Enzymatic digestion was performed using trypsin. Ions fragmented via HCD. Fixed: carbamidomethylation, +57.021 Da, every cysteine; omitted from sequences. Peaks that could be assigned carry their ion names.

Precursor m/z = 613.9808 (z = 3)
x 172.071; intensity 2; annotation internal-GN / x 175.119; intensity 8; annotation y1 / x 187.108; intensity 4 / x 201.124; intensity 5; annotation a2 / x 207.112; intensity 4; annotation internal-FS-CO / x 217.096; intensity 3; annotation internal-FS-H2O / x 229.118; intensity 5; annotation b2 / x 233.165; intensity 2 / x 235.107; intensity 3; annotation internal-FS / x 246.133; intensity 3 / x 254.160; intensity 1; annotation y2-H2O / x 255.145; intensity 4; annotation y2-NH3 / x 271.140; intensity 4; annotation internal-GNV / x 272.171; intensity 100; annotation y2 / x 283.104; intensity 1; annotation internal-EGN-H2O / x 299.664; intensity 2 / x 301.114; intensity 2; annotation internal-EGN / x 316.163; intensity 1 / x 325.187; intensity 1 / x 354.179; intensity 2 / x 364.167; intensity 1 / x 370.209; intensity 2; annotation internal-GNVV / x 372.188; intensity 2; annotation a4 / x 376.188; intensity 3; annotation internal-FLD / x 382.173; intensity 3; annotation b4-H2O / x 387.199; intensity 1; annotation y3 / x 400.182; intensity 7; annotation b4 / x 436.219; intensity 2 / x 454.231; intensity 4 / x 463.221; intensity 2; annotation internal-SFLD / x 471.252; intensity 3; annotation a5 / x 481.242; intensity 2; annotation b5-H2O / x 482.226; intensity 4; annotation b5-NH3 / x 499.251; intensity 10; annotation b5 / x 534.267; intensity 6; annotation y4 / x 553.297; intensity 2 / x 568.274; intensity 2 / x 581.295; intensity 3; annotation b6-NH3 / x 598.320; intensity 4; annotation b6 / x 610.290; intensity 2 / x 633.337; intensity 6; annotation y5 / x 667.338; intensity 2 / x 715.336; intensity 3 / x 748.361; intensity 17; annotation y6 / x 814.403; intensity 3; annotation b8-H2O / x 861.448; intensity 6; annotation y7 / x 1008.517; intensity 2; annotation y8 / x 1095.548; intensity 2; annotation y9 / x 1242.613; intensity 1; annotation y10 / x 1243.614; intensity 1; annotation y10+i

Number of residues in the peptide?
The peptide is 16 residues long.

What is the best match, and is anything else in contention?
{"VEGNVVFSFLDVFDPR": "near certain, 99%"}